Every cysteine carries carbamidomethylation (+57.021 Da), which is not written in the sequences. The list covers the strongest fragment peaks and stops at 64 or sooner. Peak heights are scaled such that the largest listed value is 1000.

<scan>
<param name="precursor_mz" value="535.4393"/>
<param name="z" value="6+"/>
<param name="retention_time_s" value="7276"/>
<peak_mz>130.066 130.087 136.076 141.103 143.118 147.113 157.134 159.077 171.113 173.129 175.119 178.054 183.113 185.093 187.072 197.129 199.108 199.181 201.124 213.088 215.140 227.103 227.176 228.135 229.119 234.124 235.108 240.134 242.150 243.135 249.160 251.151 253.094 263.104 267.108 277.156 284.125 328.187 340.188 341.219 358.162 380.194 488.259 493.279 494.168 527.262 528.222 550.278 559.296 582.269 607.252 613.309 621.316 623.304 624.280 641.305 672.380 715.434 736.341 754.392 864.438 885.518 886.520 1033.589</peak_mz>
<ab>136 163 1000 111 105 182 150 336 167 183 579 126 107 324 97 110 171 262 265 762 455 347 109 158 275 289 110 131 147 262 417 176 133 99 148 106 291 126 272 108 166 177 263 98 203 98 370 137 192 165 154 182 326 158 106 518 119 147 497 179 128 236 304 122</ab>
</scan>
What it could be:
1. NFEHLIPDAPELIHDFLVNEKDASCKR, probability 0.90
Molecular formula: C142H219N39O44S
Monoisotopic mass: 3206.5819 Da
Precursor mass error: +3.2 ppm
Explained intensity: 30%
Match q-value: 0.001
Protein match: Coatomer subunit beta (COPB1, P53618)
Position in protein: 165-191
Organism: Homo sapiens
Neutral mass: 3206.592 Da
Residues whose order the peaks leave open: N1-H4, P7-E20, S24-K26
Ions assigned: 175.119 = y1, 641.305 = b5, 736.341 = y6, 528.222 = b4, 621.316 = y5, 284.125 = PDA internal, 234.124 = a2, 340.188 = PEL internal, 613.309 = a5, 754.392 = b6, 380.194 = EHL internal, 623.304 = PDAPEL internal, 550.278 = y4, 864.438 = y7, 624.280 = b5-NH3, 493.279 = EHLI internal, 527.262 = FEHL internal

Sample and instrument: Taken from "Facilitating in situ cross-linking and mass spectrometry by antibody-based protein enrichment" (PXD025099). The sample was sourced from Homo sapiens. Experimental condition: material: cells; treatment: in situ cross-linking with DSS; extract: anti-CCT antibody immunoprecipitation. Proteins were digested with trypsin. Measured on Q Exactive HF (HCD).